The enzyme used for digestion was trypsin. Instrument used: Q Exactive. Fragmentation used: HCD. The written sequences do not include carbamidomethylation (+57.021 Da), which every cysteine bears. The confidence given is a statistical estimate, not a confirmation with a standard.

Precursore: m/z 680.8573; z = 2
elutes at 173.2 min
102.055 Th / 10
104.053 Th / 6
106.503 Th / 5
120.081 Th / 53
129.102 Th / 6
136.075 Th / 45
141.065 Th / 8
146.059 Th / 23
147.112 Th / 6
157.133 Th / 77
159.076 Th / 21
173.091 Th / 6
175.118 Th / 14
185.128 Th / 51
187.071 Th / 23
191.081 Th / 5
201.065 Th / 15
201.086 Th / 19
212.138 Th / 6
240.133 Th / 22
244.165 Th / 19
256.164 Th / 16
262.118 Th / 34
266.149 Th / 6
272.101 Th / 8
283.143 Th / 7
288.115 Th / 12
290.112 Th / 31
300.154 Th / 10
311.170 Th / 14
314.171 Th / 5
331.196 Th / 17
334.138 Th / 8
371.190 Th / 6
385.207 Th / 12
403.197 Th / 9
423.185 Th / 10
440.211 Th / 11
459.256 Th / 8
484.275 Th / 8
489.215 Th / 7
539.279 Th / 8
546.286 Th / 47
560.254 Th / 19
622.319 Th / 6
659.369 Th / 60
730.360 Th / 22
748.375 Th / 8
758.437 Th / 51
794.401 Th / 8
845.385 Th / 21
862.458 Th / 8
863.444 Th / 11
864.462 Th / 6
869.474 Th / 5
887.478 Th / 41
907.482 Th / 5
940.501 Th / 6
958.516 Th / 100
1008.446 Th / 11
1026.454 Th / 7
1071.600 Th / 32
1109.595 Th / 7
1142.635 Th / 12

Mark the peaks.
147.112 is y1 +K; 244.165 is y2 +P; 331.196 is y3 +S; 459.256 is y4 +Q; 546.286 is y5 +S; 659.369 is y6 +L; 758.437 is y7 +V; 887.478 is y8 +E; 958.516 is y9 +A; 1071.600 is y10 +I; 1142.635 is y11 +A; 290.112 is b2 +W[+31.9898]A; 403.197 is b3 +I; 129.102 is y1-H2O; 314.171 is y3-NH3; 869.474 is y8-H2O; 940.501 is y9-H2O; 272.101 is b2-H2O; 191.081 is a1; 262.118 is a2; 157.133 is AI-CO internal; 173.091 is AE-CO internal; 185.128 is AI internal; 201.086 is AE internal; 256.164 is AIA internal; 300.154 is AEV internal; 385.207 is AIAE internal; 102.055 is Imm-E

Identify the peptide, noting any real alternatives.
W[+31.9898]AIAEVLSQSPK (fairly high, 90%)

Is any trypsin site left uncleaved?
No.

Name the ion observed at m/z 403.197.
The ion at m/z 403.197 is b3, corresponding to the first 3 residues (WAI), charge 1+.